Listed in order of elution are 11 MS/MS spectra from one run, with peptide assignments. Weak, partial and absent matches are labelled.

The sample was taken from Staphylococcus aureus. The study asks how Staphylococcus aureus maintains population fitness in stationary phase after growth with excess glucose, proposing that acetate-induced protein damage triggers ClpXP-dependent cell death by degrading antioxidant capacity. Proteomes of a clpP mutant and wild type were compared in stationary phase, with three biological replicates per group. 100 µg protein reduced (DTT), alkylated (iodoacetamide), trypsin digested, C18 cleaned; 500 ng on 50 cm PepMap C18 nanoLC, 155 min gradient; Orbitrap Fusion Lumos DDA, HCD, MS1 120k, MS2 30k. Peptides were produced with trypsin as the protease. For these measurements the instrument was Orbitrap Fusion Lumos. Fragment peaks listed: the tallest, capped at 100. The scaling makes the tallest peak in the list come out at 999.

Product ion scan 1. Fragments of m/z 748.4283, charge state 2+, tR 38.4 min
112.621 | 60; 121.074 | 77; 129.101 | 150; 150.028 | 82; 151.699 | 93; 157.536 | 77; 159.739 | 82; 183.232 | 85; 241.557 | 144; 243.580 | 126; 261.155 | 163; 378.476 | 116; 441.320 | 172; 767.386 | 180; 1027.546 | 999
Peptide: KLNIPGEEQLINK
ID confidence: 60%
Fragment annotation: 261.155: y2, 1027.546: y9, 129.101: y1-H2O

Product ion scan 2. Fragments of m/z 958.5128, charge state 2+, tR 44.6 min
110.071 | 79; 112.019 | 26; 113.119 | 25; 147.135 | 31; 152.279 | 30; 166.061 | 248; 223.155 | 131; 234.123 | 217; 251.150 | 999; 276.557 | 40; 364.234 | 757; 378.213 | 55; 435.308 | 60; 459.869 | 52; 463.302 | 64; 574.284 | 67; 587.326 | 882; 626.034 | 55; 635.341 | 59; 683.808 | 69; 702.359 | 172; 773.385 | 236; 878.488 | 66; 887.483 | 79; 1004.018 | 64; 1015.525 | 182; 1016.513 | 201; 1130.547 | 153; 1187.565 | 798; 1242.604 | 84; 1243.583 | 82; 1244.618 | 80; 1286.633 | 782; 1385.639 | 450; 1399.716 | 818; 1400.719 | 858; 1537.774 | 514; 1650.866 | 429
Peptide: (ac)-M(ox)KVVAVDVDDAKLDLAR
ID confidence: 45%
Could also be: TTAKNALNNLTSINNAQK - 10%
The fragments do not clearly separate these candidates.
Fragment annotation, taking the likeliest candidate: 1400.719: y13, 587.326: b5, 1015.525: b9, 1130.547: b10

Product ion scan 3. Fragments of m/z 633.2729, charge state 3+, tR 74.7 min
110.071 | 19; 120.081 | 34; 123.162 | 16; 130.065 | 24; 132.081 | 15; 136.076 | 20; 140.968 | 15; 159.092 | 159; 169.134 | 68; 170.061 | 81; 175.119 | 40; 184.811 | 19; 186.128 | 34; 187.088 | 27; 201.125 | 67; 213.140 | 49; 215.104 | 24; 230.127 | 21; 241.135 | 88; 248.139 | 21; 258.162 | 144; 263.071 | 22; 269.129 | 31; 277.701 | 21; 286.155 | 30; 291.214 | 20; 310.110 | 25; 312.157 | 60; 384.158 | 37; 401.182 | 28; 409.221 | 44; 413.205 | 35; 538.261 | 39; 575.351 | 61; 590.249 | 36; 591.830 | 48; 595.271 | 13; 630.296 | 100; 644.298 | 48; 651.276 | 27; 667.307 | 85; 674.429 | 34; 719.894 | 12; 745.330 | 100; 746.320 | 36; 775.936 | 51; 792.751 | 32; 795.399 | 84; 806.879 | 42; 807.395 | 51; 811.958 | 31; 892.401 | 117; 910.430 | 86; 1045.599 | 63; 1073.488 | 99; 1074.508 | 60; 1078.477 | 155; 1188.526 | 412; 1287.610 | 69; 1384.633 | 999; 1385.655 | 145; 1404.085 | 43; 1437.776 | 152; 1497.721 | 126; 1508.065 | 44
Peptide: ETDIM(ox)DVWFDSGSSHR
ID confidence: 90%
Order not shown by the fragments: E1-V7, S11-H15
Fragment annotation: 175.119: y1, 630.296: y6, 745.330: y7, 892.401: y8, 1078.477: y9, 110.071: imm(H), 120.081: imm(F), 159.092: imm(W)

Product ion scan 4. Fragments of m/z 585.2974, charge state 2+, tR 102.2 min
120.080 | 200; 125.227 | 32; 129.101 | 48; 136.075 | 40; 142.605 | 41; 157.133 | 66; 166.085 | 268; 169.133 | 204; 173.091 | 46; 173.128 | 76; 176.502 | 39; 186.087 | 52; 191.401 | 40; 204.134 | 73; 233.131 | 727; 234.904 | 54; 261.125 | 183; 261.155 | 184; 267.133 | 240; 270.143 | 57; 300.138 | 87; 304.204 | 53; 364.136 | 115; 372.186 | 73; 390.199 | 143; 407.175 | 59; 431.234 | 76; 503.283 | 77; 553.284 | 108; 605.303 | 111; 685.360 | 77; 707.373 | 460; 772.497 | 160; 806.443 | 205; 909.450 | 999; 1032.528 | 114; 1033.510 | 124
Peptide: M(ox)ILKYDENK
ID confidence: 90%
Species: Staphylococcus aureus | Order not shown by the fragments: M1-I2, L3-D6, N8-K9
Fragment annotation: 261.155: y2, 390.199: y3, 261.125: b2, 909.450: b7, 129.101: y1-H2O, 372.186: y3-H2O, 233.131: a2, 136.075: imm(Y)

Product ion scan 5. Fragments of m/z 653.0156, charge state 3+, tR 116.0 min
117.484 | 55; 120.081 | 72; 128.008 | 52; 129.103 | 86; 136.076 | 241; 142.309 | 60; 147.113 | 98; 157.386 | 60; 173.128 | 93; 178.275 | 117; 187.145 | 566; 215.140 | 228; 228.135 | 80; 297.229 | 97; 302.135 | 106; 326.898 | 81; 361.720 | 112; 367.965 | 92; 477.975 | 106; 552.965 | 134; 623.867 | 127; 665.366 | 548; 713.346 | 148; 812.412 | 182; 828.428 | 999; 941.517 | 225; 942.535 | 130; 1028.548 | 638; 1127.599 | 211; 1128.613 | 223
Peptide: TISDVQSVVSLYGQSFVK
ID confidence: 90%
Order not shown by the fragments: T1-I2, S3-V9, G13-V17
Fragment annotation: 147.113: y1, 665.366: y6, 828.428: y7, 941.517: y8, 1028.548: y9, 215.140: b2, 129.103: y1-H2O, 713.346: b7-H2O, 812.412: b8-H2O, 187.145: a2, 228.135: int. VQ, 302.135: int. SDV, 120.081: imm(F), 136.076: imm(Y)

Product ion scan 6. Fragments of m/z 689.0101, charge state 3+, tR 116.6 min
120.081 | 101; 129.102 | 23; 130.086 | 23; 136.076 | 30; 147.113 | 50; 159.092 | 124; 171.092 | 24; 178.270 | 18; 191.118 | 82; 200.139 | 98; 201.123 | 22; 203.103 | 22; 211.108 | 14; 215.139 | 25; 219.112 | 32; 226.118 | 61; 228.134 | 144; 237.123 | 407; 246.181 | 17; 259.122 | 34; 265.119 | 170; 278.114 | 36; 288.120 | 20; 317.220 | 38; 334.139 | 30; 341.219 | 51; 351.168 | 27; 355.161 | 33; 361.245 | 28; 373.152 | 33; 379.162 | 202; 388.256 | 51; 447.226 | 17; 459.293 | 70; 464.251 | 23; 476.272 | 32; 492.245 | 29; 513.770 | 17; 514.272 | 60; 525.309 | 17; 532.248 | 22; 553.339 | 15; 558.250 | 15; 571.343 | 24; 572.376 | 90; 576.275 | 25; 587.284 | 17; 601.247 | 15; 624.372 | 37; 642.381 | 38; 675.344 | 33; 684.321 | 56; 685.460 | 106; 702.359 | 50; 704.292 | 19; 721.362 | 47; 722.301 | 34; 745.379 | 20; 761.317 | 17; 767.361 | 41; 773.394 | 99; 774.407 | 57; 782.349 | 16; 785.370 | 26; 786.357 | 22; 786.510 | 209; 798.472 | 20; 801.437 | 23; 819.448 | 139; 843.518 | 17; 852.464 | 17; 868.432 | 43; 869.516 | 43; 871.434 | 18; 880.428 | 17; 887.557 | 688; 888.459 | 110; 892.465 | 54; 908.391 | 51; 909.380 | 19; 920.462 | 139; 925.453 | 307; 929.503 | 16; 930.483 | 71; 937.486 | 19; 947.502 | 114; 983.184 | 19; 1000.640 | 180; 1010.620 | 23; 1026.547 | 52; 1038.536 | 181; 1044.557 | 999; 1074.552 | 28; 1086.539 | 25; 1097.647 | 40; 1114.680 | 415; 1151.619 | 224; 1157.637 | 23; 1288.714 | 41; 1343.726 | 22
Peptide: AFDTTGEWLPQETLDTIK
ID confidence: 99%
Species: Staphylococcus aureus | Order not shown by the fragments: A1-F2, T4-E7, E12-L14, T16-I17
Fragment annotation: 147.113: y1, 361.245: y3, 476.272: y4, 819.448: y7, 947.502: y8, 1044.557: y9, 1157.637: y10, 1343.726: y11, 219.112: b2, 334.139: b3, 722.301: b7, 908.391: b8, 129.102: y1-H2O, 130.086: y1-NH3, 571.343: y5-H2O, 801.437: y7-H2O, 929.503: y8-H2O, 930.483: y8-NH3, 1026.547: y9-H2O, 513.770: y9-H2O++, 514.272: y9-NH3++, 704.292: b7-H2O, 191.118: a2, 288.120: int. TGE, 355.161: int. PQE, 373.152: int. GEW, 684.321: int. PQETLD, 120.081: imm(F), 159.092: imm(W)
Probably mixed in: TYNITTLLAAAVK, charge 2, m/z 689.90; its peaks: 246.181: y2, 265.119: b2, 317.220: y3, 379.162: b3, 388.256: y4, 459.293: y5, 492.245: b4, 572.376: y6, 685.460: y7, 786.510: y8, 887.557: y9, 1000.640: y10, 1114.680: y11

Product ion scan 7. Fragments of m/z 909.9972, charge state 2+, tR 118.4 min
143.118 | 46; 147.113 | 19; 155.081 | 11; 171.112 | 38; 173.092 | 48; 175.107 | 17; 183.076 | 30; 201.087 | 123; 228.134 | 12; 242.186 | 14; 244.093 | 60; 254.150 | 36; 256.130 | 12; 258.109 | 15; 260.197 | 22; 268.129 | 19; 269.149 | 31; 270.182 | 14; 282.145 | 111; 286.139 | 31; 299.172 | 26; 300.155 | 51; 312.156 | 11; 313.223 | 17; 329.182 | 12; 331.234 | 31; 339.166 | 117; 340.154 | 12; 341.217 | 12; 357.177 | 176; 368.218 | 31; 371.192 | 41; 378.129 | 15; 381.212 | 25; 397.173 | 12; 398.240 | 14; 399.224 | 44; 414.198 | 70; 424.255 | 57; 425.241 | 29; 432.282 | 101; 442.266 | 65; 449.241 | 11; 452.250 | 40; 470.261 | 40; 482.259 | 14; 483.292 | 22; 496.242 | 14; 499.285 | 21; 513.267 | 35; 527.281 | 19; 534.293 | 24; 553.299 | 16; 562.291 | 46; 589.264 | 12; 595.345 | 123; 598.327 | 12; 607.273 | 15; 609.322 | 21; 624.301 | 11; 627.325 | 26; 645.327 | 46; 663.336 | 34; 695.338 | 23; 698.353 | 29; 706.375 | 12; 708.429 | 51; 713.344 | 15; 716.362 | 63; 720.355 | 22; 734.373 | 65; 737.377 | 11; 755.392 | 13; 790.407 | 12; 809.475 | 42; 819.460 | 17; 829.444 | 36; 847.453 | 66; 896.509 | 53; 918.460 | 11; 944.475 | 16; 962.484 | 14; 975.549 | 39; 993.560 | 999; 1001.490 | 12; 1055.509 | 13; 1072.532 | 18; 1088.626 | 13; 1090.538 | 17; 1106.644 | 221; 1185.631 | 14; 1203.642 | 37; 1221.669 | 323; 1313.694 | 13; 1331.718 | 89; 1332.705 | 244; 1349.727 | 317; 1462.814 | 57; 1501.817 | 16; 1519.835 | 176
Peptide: EAVGIQDLPSTLYTALK
ID confidence: 99%
Order not shown by the fragments: E1-A2
Fragment annotation: 147.113: y1, 260.197: y2, 331.234: y3, 432.282: y4, 595.345: y5, 708.429: y6, 809.475: y7, 896.509: y8, 993.560: y9, 1106.644: y10, 1221.669: y11, 1349.727: y12, 1462.814: y13, 1519.835: y14, 201.087: b2, 300.155: b3, 357.177: b4, 470.261: b5, 713.344: b7, 242.186: y2-H2O, 313.223: y3-H2O, 975.549: y9-H2O, 1088.626: y10-H2O, 1331.718: y12-H2O, 1332.705: y12-NH3, 1501.817: y14-H2O, 183.076: b2-H2O, 282.145: b3-H2O, 339.166: b4-H2O, 452.250: b5-H2O, 695.338: b7-H2O, 173.092: a2, 329.182: a4, 442.266: a5, 143.118: int. AV-CO, 171.112: int. AV, 228.134: int. AVG, 244.093: int. QD, 268.129: int. PST-H2O, 270.182: int. VGI, 286.139: int. PST, 299.172: int. GIQ, 341.217: int. AVGI, 398.240: int. VGIQ, 399.224: int. LPST, 414.198: int. GIQD, 449.241: int. LYTA, 562.291: int. PSTLY, 663.336: int. PSTLYT

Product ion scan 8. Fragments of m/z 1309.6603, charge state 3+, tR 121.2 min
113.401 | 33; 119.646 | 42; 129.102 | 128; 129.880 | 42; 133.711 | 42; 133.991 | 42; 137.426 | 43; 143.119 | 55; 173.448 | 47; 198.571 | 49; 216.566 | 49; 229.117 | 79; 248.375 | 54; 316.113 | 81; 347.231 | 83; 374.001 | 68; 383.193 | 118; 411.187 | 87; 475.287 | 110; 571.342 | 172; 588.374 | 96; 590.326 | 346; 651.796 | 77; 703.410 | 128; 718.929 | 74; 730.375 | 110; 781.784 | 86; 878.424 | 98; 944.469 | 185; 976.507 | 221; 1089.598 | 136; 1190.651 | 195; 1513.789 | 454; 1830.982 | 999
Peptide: KIDEIMDVLESNANSEVFELHGSVIDEPVEIQSIK
ID confidence: 60%
Fragment annotation: 347.231: y3, 475.287: y4, 588.374: y5, 1513.789: y14, 730.375: b6, 944.469: b8, 129.102: y1-H2O, 571.342: y5-NH3

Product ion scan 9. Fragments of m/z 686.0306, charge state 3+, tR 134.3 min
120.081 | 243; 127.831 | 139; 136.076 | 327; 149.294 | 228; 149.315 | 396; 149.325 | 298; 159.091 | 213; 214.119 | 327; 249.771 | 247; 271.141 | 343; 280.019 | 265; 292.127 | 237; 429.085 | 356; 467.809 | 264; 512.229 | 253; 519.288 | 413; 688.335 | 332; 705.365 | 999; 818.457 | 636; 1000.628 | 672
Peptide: YLTEDIAYGLVLWSSLGR
ID confidence: 60%
Fragment annotation: 519.288: y5, 705.365: y6, 818.457: y7, 688.335: y6-NH3, 292.127: int. AYG, 136.076: imm(Y), 159.091: imm(W)

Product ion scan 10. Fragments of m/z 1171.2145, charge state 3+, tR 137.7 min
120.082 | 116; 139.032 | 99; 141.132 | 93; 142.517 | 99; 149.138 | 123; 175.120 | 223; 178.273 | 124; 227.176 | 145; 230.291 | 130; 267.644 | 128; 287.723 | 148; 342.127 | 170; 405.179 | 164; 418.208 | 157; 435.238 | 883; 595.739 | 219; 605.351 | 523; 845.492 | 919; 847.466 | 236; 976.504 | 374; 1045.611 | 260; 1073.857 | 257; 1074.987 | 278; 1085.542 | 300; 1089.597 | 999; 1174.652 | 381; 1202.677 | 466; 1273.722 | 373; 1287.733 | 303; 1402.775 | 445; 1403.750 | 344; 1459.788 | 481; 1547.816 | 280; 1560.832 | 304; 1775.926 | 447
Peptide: FEQPEDSWNALEEM(ox)TTNAEAILEELGLPYR
ID confidence: 90%
Species: Staphylococcus aureus | Order not shown by the fragments: F1-Q3, P4-A18, E24-L25, G26-L27, P28-Y29
Fragment annotation: 175.120: y1, 435.238: y3, 605.351: y5, 847.466: y7, 976.504: y8, 1089.597: y9, 1202.677: y10, 1273.722: y11, 1402.775: y12, 405.179: b3, 418.208: y3-NH3, 227.176: int. IL, 120.082: imm(F)

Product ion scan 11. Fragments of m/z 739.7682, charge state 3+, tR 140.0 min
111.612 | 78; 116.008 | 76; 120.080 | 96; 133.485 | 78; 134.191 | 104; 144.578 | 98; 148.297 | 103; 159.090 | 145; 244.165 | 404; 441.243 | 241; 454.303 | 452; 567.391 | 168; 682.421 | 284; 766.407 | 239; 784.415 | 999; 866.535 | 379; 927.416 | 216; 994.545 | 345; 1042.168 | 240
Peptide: FHSIIWPILLMALDLPLPK
ID confidence: 90%
Species: Staphylococcus aureus | Order not shown by the fragments: F1-W6, L9-M11, A12-L13, P16-L17, P18-K19
Fragment annotation: 244.165: y2, 454.303: y4, 567.391: y5, 682.421: y6, 866.535: y8, 784.415: b6, 441.243: b7++, 994.545: b8, 766.407: b6-H2O, 120.080: imm(F), 159.090: imm(W)